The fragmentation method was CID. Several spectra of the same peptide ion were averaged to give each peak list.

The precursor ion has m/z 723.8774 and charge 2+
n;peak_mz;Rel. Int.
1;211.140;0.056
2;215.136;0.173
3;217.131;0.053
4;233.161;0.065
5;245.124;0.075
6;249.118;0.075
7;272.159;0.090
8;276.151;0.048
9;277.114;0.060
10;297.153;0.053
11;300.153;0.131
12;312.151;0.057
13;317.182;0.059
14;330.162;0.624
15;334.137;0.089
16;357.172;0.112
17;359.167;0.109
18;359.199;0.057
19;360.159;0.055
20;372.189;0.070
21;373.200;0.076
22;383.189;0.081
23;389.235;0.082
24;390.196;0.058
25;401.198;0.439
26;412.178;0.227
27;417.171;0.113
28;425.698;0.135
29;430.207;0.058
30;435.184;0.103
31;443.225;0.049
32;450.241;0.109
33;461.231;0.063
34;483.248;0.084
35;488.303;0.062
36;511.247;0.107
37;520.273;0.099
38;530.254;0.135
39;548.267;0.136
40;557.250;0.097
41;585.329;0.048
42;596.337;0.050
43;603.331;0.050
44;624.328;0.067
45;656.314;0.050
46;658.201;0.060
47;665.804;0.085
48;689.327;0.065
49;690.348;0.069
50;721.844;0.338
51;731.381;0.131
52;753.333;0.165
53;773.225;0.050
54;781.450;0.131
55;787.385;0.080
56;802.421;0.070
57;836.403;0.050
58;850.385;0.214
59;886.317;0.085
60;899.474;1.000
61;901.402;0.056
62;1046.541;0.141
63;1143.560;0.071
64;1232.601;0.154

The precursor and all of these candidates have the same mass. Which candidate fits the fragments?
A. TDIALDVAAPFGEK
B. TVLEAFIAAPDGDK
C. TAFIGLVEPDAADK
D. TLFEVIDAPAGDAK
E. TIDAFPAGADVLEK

E, namely TIDAFPAGADVLEK. The counts of b and y ions that match are 4 for A, 0 for B, 1 for C, 4 for D and 14 for E.

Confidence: 0.99
What each peak is: b(2) 215.14, int FP-CO 217.13, int FP 245.12, y(2) 276.15, int PAGA 297.15, int IDA 300.15, b(3)-H2O 312.15, b(3) 330.16, int DAF 334.14, a(4) 373.20, b(4)-H2O 383.19, y(3) 389.24, b(4) 401.20, int PAGAD 412.18, y(9)^2 450.24, y(4) 488.30, int PAGADV 511.25, a(5) 520.27, b(5)-H2O 530.25, b(5) 548.27, y(5) 603.33, y(7) 731.38, y(8) 802.42, y(9) 899.47, y(10) 1046.54, y(12) 1232.60